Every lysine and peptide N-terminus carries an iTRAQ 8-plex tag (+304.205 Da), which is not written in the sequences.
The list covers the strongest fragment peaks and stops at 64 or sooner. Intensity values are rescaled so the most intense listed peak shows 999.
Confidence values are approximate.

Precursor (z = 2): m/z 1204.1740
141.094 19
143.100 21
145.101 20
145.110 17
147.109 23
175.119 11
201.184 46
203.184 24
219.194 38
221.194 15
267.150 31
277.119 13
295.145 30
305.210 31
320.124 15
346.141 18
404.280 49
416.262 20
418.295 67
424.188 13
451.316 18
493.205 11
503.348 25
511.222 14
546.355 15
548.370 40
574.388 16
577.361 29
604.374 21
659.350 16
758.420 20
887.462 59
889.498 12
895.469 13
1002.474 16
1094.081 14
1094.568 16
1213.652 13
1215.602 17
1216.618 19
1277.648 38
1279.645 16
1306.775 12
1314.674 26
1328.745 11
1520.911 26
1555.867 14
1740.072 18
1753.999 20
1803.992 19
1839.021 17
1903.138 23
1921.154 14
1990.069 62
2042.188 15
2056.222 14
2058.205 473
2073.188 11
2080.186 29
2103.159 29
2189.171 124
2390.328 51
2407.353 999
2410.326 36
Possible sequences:
#1 LWGKVNVDEVGGEALGR (confidence 0.90)
PTMs: only the fixed ones | Calculated mass: 2406.3481 Da | Precursor mass error: -6.1 ppm | Bonds covered: 9 of 16 | Protein: Hemoglobin subunit beta (HBB, P68871) | Protein positions: 15-31 | Neutral mass: 2406.333 Da | Termini: one end was not made by the enzyme | Stretches of unproven order: G3-K4, N6-D8, G11-E13, A14-G16
Explained peaks:
mz,ion
2407.353,p
418.295,b1
1990.069,y16
887.462,y9
1314.674,y13
1520.911,b8
604.374,b2
758.420,y8
416.262,y4
1803.992,y15
1215.602,y12
659.350,y7
175.119,y1

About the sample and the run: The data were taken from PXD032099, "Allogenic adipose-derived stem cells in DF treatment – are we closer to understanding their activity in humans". The origin of the sample is Homo sapiens. Proteins were digested with trypsin. Instrument: Q Exactive. Fragments with a clear isotope pattern were recalculated as singly charged ions.